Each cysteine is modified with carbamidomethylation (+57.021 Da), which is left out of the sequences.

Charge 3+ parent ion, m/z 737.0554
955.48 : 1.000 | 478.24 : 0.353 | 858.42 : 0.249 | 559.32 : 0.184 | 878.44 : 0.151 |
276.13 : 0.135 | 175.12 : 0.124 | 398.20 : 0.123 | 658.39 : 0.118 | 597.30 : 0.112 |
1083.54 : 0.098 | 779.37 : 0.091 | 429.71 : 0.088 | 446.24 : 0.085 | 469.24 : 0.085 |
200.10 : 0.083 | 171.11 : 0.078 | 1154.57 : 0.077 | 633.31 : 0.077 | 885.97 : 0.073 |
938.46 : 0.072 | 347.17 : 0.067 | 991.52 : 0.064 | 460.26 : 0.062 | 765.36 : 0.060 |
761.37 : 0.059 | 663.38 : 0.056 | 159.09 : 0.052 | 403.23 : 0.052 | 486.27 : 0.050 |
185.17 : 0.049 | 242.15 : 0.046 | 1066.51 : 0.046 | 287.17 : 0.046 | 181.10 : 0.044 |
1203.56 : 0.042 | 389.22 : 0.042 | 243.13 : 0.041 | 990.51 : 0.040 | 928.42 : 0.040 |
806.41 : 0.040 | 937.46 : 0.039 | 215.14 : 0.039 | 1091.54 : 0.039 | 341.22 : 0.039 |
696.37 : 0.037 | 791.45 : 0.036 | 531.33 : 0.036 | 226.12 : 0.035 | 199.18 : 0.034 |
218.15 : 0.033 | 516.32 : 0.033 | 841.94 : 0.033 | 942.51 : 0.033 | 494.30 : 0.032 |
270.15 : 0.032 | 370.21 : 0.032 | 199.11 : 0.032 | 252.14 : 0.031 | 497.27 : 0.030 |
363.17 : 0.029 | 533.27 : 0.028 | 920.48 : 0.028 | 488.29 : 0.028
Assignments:
159.09 → immonium W
171.11 → b2
175.12 → y1
181.10 → internal-PT-H2O
199.11 → internal-PT
200.10 → internal-AQ
226.12 → internal-QP
242.15 → internal-QI
252.14 → internal-PTA-H2O
270.15 → internal-PTA
276.13 → internal-FQ
341.22 → internal-QIV
347.17 → internal-AFQ
389.22 → internal-FQI
398.20 → internal-PTAQ
429.71 → y7 2+
446.24 → b4
460.26 → internal-AFQI
469.24 → y8-H2O 2+
478.24 → y8 2+
488.29 → internal-FQIV
531.33 → a5
533.27 → y9-H2O 2+
559.32 → b5
597.30 → internal-PTAQAQ
633.31 → y5
658.39 → b6
761.37 → y6
858.42 → y7
937.46 → y8-H2O
938.46 → y8-NH3
955.48 → y8
1066.51 → y9-NH3
1083.54 → y9
1154.57 → y10
First choice: VAFQIVPTAQAQPPQTNGWR - confident
Calculated monoisotopic mass: 2208.1440 Da | Share of listed intensity explained: 74% | Cleavages seen: 11 of 19 | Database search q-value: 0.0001 | Taxon: Chlamydomonas reinhardtii
Probable co-eluting peptide: LGEHNIDVLEGNEQFINAAK, 3+, precursor 737.70. Ions: y2 218.15, y4 403.23, y5 516.32, y6 663.38, b7 779.37, y7 791.45, b8 878.44, y8 920.48, b9 991.52, y10 1091.54

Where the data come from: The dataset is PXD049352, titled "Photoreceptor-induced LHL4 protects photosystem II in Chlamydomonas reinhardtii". The sample is from Chlamydomonas reinhardtii. Peptides were generated by digestion with trypsin. Mass spectrometer: Orbitrap Exploris 480.